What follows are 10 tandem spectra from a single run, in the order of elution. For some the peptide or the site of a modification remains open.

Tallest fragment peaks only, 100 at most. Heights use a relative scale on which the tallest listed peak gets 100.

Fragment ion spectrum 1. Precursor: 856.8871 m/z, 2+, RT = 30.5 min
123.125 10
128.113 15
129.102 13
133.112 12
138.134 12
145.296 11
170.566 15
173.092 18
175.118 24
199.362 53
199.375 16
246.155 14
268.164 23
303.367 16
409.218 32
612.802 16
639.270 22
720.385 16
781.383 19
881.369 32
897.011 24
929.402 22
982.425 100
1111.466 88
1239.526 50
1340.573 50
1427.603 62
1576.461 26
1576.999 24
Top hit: ATISTQETNQN(+0.98)DYAR
Probability: 90%
Chemical formula: C69H109N21O30
Bond coverage: 11 of 14
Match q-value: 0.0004
Order not shown by the fragments: A1-T2, N9-Q10, N11-D12
Fragment assignments:
173.092	b2
175.118	y1
246.155	y2
268.164	b3-H2O
409.218	y3
639.270	y5
881.369	y7
982.425	y8
1111.466	y9
1239.526	y10
1340.573	y11
1427.603	y12

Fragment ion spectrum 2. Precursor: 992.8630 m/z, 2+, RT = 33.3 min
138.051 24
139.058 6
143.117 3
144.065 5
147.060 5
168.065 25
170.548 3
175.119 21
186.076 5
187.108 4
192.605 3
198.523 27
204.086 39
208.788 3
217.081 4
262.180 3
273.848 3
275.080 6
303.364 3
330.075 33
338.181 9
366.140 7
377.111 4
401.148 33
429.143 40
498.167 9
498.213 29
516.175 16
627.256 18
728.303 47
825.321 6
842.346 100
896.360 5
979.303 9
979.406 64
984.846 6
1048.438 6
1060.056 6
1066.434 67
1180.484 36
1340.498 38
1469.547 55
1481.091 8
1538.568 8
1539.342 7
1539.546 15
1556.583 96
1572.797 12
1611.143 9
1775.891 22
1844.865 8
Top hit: C(+39.99)DAVSEC(+57.02)NSHNTEC(+57.02)YR
Probability: 70%
Fragment assignments:
175.119	y1
187.108	int VS
217.081	int SE
275.080	int C(+57.02)N
330.075	b3
338.181	y2
377.111	int SEC(+57.02)
401.148	a4
429.143	b4
498.167	b5-H2O
498.213	y3
516.175	b5
627.256	y4
728.303	y5
825.321	y6-NH3
842.346	y6
979.406	y7
1066.434	y8
1180.484	y9
1340.498	y10
1469.547	y11
1538.568	y12-H2O
1539.546	y12-NH3
1556.583	y12

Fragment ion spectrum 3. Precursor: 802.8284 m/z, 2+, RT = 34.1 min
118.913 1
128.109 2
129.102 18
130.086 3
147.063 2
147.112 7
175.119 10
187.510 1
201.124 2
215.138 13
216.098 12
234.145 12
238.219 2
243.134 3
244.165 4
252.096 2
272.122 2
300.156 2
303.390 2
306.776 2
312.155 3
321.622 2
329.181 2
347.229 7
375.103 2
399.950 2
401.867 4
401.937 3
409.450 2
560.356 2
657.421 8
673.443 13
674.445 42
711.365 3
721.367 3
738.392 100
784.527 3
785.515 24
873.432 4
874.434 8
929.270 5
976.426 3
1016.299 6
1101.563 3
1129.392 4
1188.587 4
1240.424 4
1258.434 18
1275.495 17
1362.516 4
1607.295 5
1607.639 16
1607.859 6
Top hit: ELSPSC(+57.02)EGC(+57.02)TDLSK and a sodium ion in place of a proton (+21.982 Da), position not fixed by the fragments
Probability: 40%
Fragment assignments:
129.102	y1-H2O
130.086	y1-NH3
147.112	y1
215.138	a2
234.145	y2
243.134	b2
272.122	int SPS
312.155	b3-H2O
347.229	y3
1240.424	b11-H2O
1258.434	b11
1275.495	y11
1362.516	y12

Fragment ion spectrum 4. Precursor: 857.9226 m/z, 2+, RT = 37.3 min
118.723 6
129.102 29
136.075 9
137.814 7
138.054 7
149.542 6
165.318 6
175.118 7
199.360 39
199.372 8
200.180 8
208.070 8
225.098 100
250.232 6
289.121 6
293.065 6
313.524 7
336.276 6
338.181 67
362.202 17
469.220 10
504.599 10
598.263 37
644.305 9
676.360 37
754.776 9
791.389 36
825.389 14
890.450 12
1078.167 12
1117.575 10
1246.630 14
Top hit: SHIMEVQVN(+0.98)GGTVSQK
Probability: 99%
Chemical formula: C71H119N21O26S
Bond coverage: 8 of 15
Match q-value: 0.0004
Order not shown by the fragments: S1-H2, V6-Q7, G10-V13, S14-K16
Fragment assignments:
129.102	y1-H2O
225.098	b2
338.181	b3
362.202	y3
469.220	b4
598.263	b5
676.360	y7
791.389	y8
825.389	b7
890.450	y9
1117.575	y11
1246.630	y12

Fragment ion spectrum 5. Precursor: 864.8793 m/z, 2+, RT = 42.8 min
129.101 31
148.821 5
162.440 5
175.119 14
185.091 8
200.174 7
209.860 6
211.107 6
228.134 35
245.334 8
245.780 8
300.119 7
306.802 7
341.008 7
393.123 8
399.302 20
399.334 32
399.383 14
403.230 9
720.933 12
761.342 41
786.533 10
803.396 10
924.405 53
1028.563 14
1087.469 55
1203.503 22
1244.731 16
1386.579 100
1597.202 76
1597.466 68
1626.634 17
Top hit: LNNPSDYYNEDVER via the M+1 peak
Probability: 99%
Chemical formula: C73H106N20O29
Bond coverage: 7 of 13
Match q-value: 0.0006
Order not shown by the fragments: L1-N2, P4-D6, N9-D11, V12-E13
Fragment assignments:
175.119	y1
185.091	int PS
211.107	b2-NH3
228.134	b2
300.119	int PSD
403.230	y3
761.342	y6
924.405	y7
1087.469	y8
1386.579	y11

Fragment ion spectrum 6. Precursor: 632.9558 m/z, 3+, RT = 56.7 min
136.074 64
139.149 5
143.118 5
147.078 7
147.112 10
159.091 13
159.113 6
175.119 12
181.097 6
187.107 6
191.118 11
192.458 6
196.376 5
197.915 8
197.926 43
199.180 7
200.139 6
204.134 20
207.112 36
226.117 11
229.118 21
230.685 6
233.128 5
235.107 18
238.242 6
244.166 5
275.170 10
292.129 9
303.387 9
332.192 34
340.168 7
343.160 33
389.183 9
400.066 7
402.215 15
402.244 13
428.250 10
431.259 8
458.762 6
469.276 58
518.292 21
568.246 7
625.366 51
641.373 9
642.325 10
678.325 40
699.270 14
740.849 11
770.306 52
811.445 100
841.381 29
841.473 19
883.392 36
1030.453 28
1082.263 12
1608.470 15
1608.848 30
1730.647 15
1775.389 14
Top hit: N(+0.98)GFPPPQGPYYC(+57.02)SVGAGK
Probability: 90%
Chemical formula: C86H121N21O26S
Bond coverage: 9 of 17
Order not shown by the fragments: N1-P4, P5-Y10
Fragment assignments:
136.074	Y immonium
147.112	y1
187.107	y2-NH3
204.134	y2
275.170	y3
292.129	a3
332.192	y4
431.259	y5
518.292	y6
678.325	y7
740.849	y14 2+
841.381	y8

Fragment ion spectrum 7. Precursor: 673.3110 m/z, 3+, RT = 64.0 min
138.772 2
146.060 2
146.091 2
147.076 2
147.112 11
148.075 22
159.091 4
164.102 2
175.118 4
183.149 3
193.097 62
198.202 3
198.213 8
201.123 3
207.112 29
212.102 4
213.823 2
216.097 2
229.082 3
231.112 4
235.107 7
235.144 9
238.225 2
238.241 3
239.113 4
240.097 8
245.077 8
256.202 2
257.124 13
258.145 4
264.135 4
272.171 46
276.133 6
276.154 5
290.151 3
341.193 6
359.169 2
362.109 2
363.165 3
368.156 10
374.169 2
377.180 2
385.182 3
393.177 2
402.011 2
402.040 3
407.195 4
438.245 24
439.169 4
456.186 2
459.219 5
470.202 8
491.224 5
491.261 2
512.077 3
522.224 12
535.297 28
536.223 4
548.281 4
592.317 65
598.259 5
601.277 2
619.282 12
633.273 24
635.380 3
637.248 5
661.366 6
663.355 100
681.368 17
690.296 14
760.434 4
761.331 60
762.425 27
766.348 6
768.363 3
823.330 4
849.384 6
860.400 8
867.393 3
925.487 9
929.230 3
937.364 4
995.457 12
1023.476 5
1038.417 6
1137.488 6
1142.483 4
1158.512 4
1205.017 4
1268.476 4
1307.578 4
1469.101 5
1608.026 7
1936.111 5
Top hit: SFQQQFTQYVAGPPS(+79.97)PR
Probability: 99%
Chemical formula: C88H129N24O29P
Bond coverage: 15 of 16
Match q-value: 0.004
Order not shown by the fragments: S1-F2
Fragment assignments:
175.118	y1
207.112	a2
235.107	b2
257.124	int QQ
272.171	y2
276.133	int FQ
341.193	y3-H3PO4
359.169	int QFT-H2O
362.109	int PPS(+79.97)
363.165	b3
377.180	int QFT
385.182	int QQQ
393.177	int TQY
438.245	y4-H3PO4
439.169	y3
491.224	b4
535.297	y5-H3PO4
536.223	y4
592.317	y6-H3PO4
601.277	b5-H2O
619.282	b5
633.273	y5
663.355	y7-H3PO4
690.296	y6
761.331	y7
762.425	y8-H3PO4
766.348	b6
849.384	b7-H2O
860.400	y8
867.393	b7
925.487	y9-H3PO4
995.457	b8
1158.512	b9

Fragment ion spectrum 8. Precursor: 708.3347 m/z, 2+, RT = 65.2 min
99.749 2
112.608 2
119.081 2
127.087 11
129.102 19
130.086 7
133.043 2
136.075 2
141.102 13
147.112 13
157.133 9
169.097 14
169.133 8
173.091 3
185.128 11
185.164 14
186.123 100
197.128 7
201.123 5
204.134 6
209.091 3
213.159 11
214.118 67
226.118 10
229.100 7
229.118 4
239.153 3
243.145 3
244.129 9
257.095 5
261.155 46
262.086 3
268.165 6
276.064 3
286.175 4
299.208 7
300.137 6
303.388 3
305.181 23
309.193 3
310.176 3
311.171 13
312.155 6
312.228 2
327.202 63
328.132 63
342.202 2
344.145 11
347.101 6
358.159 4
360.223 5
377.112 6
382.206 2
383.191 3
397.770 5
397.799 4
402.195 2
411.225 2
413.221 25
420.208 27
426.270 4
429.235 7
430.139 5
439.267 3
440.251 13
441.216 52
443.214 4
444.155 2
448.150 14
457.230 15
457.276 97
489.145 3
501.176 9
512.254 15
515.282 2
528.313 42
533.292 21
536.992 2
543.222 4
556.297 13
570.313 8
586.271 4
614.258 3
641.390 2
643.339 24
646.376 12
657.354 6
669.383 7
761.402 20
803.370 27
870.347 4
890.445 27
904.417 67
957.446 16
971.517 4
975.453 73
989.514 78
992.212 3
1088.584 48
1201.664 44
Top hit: C(+39.99)LALATC(+57.02)DAPVNK
Probability: 75%
Fragment assignments:
129.102	y1-H2O
130.086	y1-NH3
133.043	C(cam) immonium
147.112	y1
229.100	a2
243.145	y2-H2O
244.129	y2-NH3
257.095	b2
261.155	y2
268.165	int APV
286.175	int LAT
300.137	a3
311.171	int PVN
328.132	b3
347.101	int C(+57.02)DA
360.223	y3
377.112	int TC(+57.02)D
382.206	int APVN
383.191	int DAPV
413.221	a4
439.267	y4-H2O
440.251	y4-NH3
441.216	b4
444.155	int C(+57.02)DAP
448.150	int ATC(+57.02)D
457.276	y4
512.254	b5
528.313	y5
643.339	y6
803.370	y7
870.347	b8-H2O
904.417	y8
957.446	y9-H2O
975.453	y9

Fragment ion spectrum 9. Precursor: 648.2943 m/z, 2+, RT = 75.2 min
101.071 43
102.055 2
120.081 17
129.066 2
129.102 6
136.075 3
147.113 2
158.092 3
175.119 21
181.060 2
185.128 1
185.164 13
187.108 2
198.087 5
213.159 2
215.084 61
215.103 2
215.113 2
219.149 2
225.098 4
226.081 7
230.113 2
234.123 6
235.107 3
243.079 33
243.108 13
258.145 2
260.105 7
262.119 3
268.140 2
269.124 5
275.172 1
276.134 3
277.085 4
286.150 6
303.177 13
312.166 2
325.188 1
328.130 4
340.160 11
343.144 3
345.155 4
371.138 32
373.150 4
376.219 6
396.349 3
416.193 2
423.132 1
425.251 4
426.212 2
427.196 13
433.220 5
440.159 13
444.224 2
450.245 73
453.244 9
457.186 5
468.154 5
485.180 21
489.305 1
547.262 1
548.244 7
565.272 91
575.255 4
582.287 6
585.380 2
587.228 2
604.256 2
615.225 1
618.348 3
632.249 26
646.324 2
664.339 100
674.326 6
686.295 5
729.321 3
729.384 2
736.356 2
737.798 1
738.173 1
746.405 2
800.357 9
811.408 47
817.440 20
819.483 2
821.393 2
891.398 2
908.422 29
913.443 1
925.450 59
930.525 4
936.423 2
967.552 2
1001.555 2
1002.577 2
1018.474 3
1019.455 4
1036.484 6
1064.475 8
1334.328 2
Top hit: C(+57.02)VQ(-17.03)NFVDFQR
Probability: 70%
Fragment assignments:
101.071	Q immonium
120.081	F immonium
158.092	y1-NH3
175.119	y1
187.108	int VD-CO
198.087	int Q(-17.03)N-CO
215.103	int VD
226.081	int Q(-17.03)N
234.123	int NF-CO
260.105	b2
262.119	int NF
276.134	int FQ
286.150	y2-NH3
303.177	y2
343.144	a3
371.138	b3
373.150	int Q(-17.03)NF
433.220	y3-NH3
450.245	y3
457.186	a4
468.154	b4-NH3
485.180	b4
547.262	y4-H2O
548.244	y4-NH3
565.272	y4
604.256	a5
615.225	b5-NH3
632.249	b5
646.324	y5-H2O
664.339	y5
811.408	y6
908.422	y7-NH3
925.450	y7
1018.474	y8-H2O
1019.455	y8-NH3
1036.484	y8

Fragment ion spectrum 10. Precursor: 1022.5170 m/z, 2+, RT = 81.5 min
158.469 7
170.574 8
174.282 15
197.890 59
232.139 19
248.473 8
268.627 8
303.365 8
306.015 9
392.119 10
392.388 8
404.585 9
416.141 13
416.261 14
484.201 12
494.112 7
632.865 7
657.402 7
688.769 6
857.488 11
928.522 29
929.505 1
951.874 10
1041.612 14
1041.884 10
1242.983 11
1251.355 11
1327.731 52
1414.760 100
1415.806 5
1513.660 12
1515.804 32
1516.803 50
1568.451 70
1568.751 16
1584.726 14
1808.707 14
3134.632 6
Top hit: N(+0.98)GNELTSGTQLAEALQAIGR
Probability: 70%
Other contenders: NGN(+0.98)ELTSGTQLAEALQAIGR, probability 20%
Fragment assignments (first sequence):
232.139	y2
416.141	b4
416.261	y4
657.402	y6
857.488	y8
928.522	y9
1041.612	y10
1327.731	y13
1414.760	y14
1515.804	y15
1516.803	y15 isotope

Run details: The origin of the sample is Schistosoma mansoni. Reanalysis of shotgun proteomics data from dissected esophageal fragments of adult Schistosoma mansoni worms, aimed at characterising esophageal gland proteins (such as MEG proteins) as potential vaccine antigens. The original design compared esophageal fragments with the posterior male body as a reference proteome. The sample: material: esophageal fragment of adult worm; time: adult, 45 days after mouse infection. The enzyme used for digestion was trypsin. MS used: Q Exactive HF.